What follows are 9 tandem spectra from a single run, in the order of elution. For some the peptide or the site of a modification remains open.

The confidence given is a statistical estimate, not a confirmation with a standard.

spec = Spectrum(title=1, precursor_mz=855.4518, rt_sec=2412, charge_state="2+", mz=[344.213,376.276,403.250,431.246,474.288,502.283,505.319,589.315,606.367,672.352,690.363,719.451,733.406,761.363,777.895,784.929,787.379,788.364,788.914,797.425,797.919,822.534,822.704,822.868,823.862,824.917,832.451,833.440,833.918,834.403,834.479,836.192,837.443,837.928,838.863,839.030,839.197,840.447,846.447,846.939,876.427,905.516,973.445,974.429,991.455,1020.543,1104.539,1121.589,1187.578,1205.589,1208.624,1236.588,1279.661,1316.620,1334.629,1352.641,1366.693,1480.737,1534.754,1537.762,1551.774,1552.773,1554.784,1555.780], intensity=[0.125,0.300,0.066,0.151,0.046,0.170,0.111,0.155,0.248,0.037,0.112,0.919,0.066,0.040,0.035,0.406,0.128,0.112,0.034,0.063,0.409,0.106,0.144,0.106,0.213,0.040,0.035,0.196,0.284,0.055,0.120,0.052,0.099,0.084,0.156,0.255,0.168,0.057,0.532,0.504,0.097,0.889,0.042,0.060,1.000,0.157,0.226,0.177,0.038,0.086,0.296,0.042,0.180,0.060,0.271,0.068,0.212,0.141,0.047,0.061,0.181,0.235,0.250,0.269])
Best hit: (tmt)-NSASTDADITEK(tmt)
Confidence: 99%
Other contenders: none in contention
Explained peaks: y1 376.276, y2 505.319, y3 606.367, y4 719.451, y5 834.479, y6 905.516, y7 1020.543, y8 1121.589, y9 1208.624, y10 1279.661, y11 1366.693, b1 344.213, b2 431.246, b3 502.283, b4 589.315, b5 690.363, b7 876.427, b8 991.455, b9 1104.539, b10 1205.589, b11 1334.629, b5-18 672.352, b6-18 787.379, b6-17 788.364, b8-18 973.445, b8-17 974.429, b10-18 1187.578, b11-18 1316.620, a2 403.250, a3 474.288, parent-18^2 846.447, parent-17^2 846.939

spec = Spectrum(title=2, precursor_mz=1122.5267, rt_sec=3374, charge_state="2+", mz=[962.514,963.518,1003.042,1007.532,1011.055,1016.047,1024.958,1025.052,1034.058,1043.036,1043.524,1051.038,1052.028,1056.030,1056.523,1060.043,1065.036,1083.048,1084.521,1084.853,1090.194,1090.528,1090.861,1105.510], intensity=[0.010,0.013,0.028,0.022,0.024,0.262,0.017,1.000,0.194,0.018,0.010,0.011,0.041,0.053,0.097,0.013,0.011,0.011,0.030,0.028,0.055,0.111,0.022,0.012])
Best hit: (tmt)-ELNYVNS(ph)RSNS(ph)NTK(tmt)
Confidence: 15%
Other contenders: (tmt)-ELNYVNSRS(ph)NS(ph)NTK(tmt) [10%]; (tmt)-ELNYVNS(ph)RS(ph)NSNTK(tmt) [10%]; (tmt)-ELNYVNS(ph)RSNSNT(ph)K(tmt) [5%]
Localization is not certain.
Explained peaks (best match): b6 962.514

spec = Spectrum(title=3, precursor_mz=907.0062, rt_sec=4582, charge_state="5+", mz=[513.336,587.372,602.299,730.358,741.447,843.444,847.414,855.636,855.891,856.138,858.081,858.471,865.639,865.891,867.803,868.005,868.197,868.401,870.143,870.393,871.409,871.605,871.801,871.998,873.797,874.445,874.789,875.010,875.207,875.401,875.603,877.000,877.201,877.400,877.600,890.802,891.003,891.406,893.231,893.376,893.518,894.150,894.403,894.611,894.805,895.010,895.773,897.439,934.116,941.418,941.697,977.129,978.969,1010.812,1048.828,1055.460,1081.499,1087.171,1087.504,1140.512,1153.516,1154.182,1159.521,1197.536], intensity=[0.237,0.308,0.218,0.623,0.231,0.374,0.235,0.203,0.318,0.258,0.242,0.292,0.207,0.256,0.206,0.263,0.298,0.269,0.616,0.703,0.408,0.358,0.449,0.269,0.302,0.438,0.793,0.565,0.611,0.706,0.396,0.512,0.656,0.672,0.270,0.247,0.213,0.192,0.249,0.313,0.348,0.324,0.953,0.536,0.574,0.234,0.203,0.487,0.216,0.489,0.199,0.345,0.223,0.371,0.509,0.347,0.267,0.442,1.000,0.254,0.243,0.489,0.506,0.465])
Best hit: (tmt)-DSTS(ph)QLNGC(cam)DNTEDIHLNNHYTADQM(ox)YNNVIDHK(tmt)
Confidence: 40%
Other contenders: (tmt)-DS(ph)TSQLNGC(cam)DNTEDIHLNNHYTADQM(ox)YNNVIDHK(tmt) [30%]; (tmt)-DST(ph)SQLNGC(cam)DNTEDIHLNNHYTADQM(ox)YNNVIDHK(tmt) [20%]
Localization is not certain.
Explained peaks (best match): y2 513.336, y4 741.447, y13^2 897.439, y14^2 978.969, y19^3 858.081, y20^3 895.773, y21^3 934.116, y22^3 977.129, y23^3 1010.812, y24^3 1048.828, y25^3 1087.171, y26^3 1140.512, y27^3 1159.521, y28^3 1197.536, b6 941.418, b7 1055.460, b4-98 602.299, b5-98 730.358, b6-98 843.444, y25^3 isotope 1087.504

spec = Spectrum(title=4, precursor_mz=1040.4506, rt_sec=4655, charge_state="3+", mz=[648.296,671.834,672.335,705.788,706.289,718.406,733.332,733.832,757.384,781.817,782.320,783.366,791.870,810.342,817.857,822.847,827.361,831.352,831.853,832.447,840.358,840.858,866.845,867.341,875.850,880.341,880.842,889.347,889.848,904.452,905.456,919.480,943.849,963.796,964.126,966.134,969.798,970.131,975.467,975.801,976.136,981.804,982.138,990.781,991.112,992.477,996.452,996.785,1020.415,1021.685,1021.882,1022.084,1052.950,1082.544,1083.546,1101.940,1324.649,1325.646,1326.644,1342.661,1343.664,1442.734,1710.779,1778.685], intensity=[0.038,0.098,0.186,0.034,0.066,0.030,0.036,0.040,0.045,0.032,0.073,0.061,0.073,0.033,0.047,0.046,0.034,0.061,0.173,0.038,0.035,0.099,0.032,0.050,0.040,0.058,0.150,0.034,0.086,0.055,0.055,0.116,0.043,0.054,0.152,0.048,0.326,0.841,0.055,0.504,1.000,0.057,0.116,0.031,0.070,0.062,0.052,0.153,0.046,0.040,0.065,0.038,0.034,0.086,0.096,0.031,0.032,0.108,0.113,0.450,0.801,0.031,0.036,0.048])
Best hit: (tmt)-NFHEFS(ph)SHDS(ph)TVPYYSNNNNK(tmt)
Confidence: 35%
Other contenders: (tmt)-NFHEFSS(ph)HDS(ph)TVPYYSNNNNK(tmt) [35%]; (tmt)-NFHEFS(ph)SHDST(ph)VPYYSNNNNK(tmt) [5%]; (tmt)-NFHEFSS(ph)HDST(ph)VPYYSNNNNK(tmt) [5%]
Localization is not certain.
Explained peaks (best match): y4 718.406, y5 832.447, y6 919.480, y7 1082.544, y9 1342.661, y9^2 671.834, b4 757.384, b5 904.452, b9^2 705.788, b12^2 889.347, y9-18 1324.649, b12-98^2 840.358, b12-18^2 880.341, b5 isotope 905.456, y7 isotope 1083.546

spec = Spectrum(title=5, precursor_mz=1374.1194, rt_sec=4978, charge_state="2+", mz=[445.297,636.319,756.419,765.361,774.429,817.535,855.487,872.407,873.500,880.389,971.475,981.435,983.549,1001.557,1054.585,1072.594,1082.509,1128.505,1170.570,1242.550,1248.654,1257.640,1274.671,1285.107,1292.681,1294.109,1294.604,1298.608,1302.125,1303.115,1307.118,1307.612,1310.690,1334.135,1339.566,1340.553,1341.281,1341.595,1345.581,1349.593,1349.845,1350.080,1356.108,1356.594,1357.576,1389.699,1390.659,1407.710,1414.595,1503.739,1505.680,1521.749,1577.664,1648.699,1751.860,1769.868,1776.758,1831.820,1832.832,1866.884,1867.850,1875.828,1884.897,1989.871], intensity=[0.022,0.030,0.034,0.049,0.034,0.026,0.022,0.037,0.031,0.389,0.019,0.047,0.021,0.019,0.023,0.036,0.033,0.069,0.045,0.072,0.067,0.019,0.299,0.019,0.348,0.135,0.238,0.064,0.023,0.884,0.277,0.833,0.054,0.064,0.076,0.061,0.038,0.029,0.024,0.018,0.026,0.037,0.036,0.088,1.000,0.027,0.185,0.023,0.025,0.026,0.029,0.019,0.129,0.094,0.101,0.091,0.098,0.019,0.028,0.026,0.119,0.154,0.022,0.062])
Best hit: (tmt)-EYNEDTFNDGYAQVNNTS(ph)K(tmt)
Confidence: 85%
Other contenders: (tmt)-EYNEDTFNDGYAQVNNT(ph)SK(tmt) [10%]
Localization is not certain.
Explained peaks (best match): y5 872.407, y6 971.475, y8 1170.570, y10 1390.659, y11 1505.680, y14 1867.850, b3 636.319, b4 765.361, b5 880.389, b6 981.435, b7 1128.505, b8 1242.550, b9 1357.576, b10 1414.595, b11 1577.664, b12 1648.699, b13 1776.758, b14 1875.828, b15 1989.871, y2-98 445.297, y5-98 774.429, y6-98 873.500, y7-98 1001.557, y7-17 1082.509, y8-98 1072.594, y10-98 1292.681, y11-98 1407.710, y12-98 1521.749, y14-98 1769.868, y15-98 1884.897, b9-18 1339.566, b9-17 1340.553

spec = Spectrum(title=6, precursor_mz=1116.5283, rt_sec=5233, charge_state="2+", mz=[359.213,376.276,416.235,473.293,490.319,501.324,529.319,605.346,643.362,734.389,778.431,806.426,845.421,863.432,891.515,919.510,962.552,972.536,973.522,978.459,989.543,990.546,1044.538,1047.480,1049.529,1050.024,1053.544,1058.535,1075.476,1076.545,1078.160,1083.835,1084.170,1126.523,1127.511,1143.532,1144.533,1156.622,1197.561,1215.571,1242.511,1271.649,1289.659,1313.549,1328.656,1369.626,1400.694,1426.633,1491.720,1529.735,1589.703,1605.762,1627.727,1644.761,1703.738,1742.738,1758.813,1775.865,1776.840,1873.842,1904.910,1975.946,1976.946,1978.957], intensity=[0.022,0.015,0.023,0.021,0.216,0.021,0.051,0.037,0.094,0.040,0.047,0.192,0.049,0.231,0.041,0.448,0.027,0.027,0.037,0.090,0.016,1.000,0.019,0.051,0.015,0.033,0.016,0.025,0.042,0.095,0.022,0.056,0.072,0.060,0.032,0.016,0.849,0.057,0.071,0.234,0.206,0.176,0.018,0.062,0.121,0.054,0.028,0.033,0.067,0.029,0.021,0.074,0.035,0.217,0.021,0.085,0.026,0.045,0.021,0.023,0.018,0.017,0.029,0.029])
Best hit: (tmt)-EGINYLAPS(ph)DEEDNK(tmt)
Confidence: 99%
Other contenders: none in contention
Explained peaks: y1 376.276, y2 490.319, y3 605.346, y4 734.389, y5 863.432, y6 978.459, y8 1242.511, y9 1313.549, y10 1426.633, y11 1589.703, y12 1703.738, y14 1873.842, b1 359.213, b2 416.235, b3 529.319, b4 643.362, b5 806.426, b6 919.510, b7 990.546, b10 1369.626, b13 1742.738, y2-17 473.293, y5-18 845.421, y7-98 1047.480, y8-98 1144.533, y9-98 1215.571, y10-98 1328.656, y11-98 1491.720, y12-98 1605.762, y14-98 1775.865, b7-18 972.536, b7-17 973.522, b9-98 1156.622, b10-98 1271.649, b11-98 1400.694, b12-98 1529.735, b13-98 1644.761, b14-98 1758.813, a3 501.324, a5 778.431, a6 891.515, a7 962.552

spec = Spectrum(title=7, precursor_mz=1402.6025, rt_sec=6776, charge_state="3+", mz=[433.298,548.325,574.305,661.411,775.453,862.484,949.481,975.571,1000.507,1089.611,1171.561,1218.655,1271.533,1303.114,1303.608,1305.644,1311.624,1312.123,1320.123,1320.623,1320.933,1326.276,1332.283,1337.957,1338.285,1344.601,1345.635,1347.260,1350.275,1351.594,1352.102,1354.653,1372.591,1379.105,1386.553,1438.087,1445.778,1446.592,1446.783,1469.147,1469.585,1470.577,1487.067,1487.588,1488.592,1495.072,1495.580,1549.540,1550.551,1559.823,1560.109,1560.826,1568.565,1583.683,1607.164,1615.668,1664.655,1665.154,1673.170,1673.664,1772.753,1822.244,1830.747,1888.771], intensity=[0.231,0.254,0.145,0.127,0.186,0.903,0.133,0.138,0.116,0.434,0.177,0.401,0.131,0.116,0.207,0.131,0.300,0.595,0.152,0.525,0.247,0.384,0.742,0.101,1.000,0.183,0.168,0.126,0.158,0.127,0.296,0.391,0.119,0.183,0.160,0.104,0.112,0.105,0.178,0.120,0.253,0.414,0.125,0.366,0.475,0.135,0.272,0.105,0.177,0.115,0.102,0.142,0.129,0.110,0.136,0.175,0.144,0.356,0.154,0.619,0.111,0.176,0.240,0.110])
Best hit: (tmt)-NTETS(ph)SNNNDT(ph)PSNNNDTSSYNNIENISNIDGK(tmt)
Confidence: 10%
Other contenders: (tmt)-NTETSS(ph)NNNDT(ph)PSNNNDTSSYNNIENISNIDGK(tmt) [5%]; (tmt)-NTETS(ph)SNNNDTPSNNNDTS(ph)SYNNIENISNIDGK(tmt) [5%]; (tmt)-NTETSS(ph)NNNDTPSNNNDTS(ph)SYNNIENISNIDGK(tmt) [5%]
Localization is not certain.
Explained peaks (best match): y2 433.298, y3 548.325, y4 661.411, y5 775.453, y6 862.484, y7 975.571, y8 1089.611, y9 1218.655, y11 1445.778, y12 1559.823, y22^2 1320.123, b3 574.305, y22-17^2 1311.624, b11-98 1469.585, b11-18 1549.540, y22-17^2 isotope 1312.123, y11 isotope 1446.783, b11-98 isotope 1470.577, b11-18 isotope 1550.551, y12 isotope 1560.826

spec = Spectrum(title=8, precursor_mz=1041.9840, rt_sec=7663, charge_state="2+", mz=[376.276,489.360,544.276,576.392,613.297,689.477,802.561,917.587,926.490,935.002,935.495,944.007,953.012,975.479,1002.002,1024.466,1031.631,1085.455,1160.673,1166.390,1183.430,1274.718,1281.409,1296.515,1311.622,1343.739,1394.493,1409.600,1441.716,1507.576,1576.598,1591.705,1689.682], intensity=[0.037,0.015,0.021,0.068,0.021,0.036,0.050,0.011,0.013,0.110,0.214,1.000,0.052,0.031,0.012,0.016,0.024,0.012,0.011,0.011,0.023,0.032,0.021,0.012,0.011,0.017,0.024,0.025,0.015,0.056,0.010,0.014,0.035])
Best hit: (tmt)-NMS(ph)S(ph)NENDIISLK(tmt)
Confidence: 99%
Other contenders: none in contention
Explained peaks: y1 376.276, y2 489.360, y3 576.392, y4 689.477, y5 802.561, y6 917.587, y7 1031.631, y8 1160.673, y9 1274.718, y10 1441.716, b7 1166.390, b8 1281.409, b9 1394.493, b10 1507.576, y10-98 1343.739, b3-98 544.276, b8-98 1183.430, b9-98 1296.515, b10-98 1409.600, b11-18 1576.598, b12-18 1689.682

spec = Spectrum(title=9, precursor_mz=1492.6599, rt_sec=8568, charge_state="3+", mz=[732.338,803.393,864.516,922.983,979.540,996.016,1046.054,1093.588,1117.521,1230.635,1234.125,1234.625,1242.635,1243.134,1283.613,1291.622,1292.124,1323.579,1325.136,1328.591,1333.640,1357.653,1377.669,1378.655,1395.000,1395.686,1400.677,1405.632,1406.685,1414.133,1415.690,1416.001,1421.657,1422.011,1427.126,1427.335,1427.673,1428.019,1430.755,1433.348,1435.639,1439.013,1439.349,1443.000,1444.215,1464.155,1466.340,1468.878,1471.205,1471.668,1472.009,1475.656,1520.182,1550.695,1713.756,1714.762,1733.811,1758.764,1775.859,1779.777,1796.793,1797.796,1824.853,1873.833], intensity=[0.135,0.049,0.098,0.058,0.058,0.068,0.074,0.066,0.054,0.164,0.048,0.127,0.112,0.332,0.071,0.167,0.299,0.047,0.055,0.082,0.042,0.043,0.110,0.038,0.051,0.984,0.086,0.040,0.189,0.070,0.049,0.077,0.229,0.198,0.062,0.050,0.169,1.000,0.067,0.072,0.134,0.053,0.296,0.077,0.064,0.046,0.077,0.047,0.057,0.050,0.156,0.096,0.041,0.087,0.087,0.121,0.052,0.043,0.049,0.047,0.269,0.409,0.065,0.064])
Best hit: (tmt)-ENSGDM(ox)ENSLVEYT(ph)PNNS(ph)VFGEVQSIHNDFNNIK(tmt)
Confidence: 85%
Other contenders: none in contention
Explained peaks: y5 864.516, y6 979.540, y7 1093.588, y8 1230.635, y10 1430.755, y15^2 996.016, y20^2 1291.622, b5 732.338, b11 1421.657, b12 1550.695, b13 1713.756, y20-98^2 1242.635, b11-64 1357.653, b14-98 1796.793, y20^2 isotope 1292.124, b13 isotope 1714.762, b14-98 isotope 1797.796

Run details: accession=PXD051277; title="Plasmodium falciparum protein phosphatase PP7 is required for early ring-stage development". Species sampled: Plasmodium falciparum 3D7. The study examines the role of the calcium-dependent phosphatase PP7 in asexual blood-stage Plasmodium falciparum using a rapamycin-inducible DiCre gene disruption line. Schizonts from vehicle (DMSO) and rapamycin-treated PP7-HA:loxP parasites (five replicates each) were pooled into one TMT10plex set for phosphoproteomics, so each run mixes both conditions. Recorded for this sample: strain: 3D7 DiCre PP7-HA:loxP; material: schizonts (saponin-lysed parasite pellet); medium: RPMI 1640 with Albumax II in human erythrocytes; extract: SMOAC phosphopeptide enrichment, basic reversed-phase fractionation; tmt channels: vehicle (DMSO) vs rapamycin-induced PP7 disruption, 5 each; fraction: fraction 4. Protease used: trypsin. Data were collected with CID fragmentation on Orbitrap Eclipse.